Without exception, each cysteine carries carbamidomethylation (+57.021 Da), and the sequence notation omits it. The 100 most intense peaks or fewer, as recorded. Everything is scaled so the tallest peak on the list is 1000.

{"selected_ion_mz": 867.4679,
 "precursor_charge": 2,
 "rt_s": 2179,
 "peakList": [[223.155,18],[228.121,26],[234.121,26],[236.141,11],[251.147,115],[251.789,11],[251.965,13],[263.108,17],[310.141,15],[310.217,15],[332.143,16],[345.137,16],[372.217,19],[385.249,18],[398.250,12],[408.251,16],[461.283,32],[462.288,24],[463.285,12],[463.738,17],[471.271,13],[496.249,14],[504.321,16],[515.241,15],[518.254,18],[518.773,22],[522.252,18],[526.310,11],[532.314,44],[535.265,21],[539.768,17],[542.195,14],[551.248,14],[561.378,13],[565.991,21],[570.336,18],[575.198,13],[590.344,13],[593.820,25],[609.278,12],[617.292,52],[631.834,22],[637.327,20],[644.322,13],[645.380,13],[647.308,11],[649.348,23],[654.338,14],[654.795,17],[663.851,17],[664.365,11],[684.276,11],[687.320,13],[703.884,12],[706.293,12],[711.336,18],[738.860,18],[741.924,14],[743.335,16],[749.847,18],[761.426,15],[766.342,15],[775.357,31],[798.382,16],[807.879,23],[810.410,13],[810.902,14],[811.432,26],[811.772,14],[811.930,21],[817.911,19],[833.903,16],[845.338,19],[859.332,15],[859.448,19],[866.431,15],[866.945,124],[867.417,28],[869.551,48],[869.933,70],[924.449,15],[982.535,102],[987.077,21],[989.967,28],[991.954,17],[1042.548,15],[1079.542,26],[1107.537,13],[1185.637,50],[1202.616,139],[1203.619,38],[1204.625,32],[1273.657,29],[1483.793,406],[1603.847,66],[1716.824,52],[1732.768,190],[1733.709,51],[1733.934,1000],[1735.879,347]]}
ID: LHPIAGYDPSLANPLR (high)
Modifications: none | Elemental formula: C79H124N22O22 | Calculated mass: 1732.9261 Da | Precursor mass error: -2.8 ppm | Intensity explained: 49% | Bond coverage: 6 of 15 | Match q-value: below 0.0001 | Precursor neutral mass: 1732.921 Da
Annotated peaks: 223.155 a2; 251.147 b2; 385.249 y3; 461.283 b4; 532.314 b5; 570.336 y5; 617.292 int(PIAGYD); 637.327 y12 2+; 982.535 y9; 1202.616 y11; 1203.619 y11 isotope; 1204.625 y11 2nd isotope; 1273.657 y12; 1483.793 y14; 1603.847 y15-NH3; 1733.934 parent

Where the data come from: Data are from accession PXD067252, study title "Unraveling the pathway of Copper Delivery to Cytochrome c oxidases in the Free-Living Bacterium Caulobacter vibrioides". Biological source: Caulobacter vibrioides NA1000. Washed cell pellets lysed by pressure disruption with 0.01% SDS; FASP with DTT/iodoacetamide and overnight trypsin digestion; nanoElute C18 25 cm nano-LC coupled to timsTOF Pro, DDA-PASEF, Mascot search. Sample conditions: strain: NA1000; material: whole cells. Protease: trypsin. Measurements were performed with timsTOF Pro as the instrument.